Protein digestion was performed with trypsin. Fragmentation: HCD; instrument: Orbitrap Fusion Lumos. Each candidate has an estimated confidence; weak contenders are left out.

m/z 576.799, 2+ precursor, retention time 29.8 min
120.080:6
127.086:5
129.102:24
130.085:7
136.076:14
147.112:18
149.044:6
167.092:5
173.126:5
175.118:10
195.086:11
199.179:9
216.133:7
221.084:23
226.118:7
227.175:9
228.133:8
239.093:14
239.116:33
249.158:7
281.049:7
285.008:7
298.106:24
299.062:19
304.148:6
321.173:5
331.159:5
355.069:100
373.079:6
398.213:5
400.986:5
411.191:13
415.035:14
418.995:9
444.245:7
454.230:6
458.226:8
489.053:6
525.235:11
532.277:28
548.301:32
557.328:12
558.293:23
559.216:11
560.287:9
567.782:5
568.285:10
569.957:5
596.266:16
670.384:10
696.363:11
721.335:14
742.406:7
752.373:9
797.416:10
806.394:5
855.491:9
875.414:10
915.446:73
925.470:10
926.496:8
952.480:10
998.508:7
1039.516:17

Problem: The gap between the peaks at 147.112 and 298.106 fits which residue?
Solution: A gap of 150.994 fits cysteine (C) with trioxidation, residue mass 150.994.

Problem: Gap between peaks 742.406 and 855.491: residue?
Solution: A gap of 113.085 fits leucine or isoleucine (L/I), residue mass 113.084.

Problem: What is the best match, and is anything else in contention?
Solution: ISKDLANIC[Trioxidation]K
ID confidence: probable

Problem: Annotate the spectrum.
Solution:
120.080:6 [unassigned]
127.086:5 [unassigned]
129.102:24 [y1-H2O]
130.085:7 [y1-NH3]
136.076:14 [unassigned]
147.112:18 [y1]
149.044:6 [unassigned]
167.092:5 [unassigned]
173.126:5 [a2]
175.118:10 [unassigned]
195.086:11 [unassigned]
199.179:9 [unassigned]
216.133:7 [unassigned]
221.084:23 [unassigned]
226.118:7 [unassigned]
227.175:9 [unassigned]
228.133:8 [unassigned]
239.093:14 [unassigned]
239.116:33 [unassigned]
249.158:7 [unassigned]
281.049:7 [unassigned]
285.008:7 [unassigned]
298.106:24 [y2]
299.062:19 [unassigned]
304.148:6 [unassigned]
321.173:5 [unassigned]
331.159:5 [unassigned]
355.069:100 [unassigned]
373.079:6 [unassigned]
398.213:5 [unassigned]
400.986:5 [unassigned]
411.191:13 [y3]
415.035:14 [unassigned]
418.995:9 [unassigned]
444.245:7 [b4]
454.230:6 [unassigned]
458.226:8 [unassigned]
489.053:6 [unassigned]
525.235:11 [y4]
532.277:28 [unassigned]
548.301:32 [unassigned]
557.328:12 [b5]
558.293:23 [unassigned]
559.216:11 [unassigned]
560.287:9 [unassigned]
567.782:5 [unassigned]
568.285:10 [precursor-NH3 2+]
569.957:5 [unassigned]
596.266:16 [y5]
670.384:10 [unassigned]
696.363:11 [unassigned]
721.335:14 [unassigned]
742.406:7 [b7]
752.373:9 [unassigned]
797.416:10 [unassigned]
806.394:5 [unassigned]
855.491:9 [b8]
875.414:10 [unassigned]
915.446:73 [unassigned]
925.470:10 [unassigned]
926.496:8 [unassigned]
952.480:10 [y8]
998.508:7 [unassigned]
1039.516:17 [y9]

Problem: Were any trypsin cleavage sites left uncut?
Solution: 1 (after K3).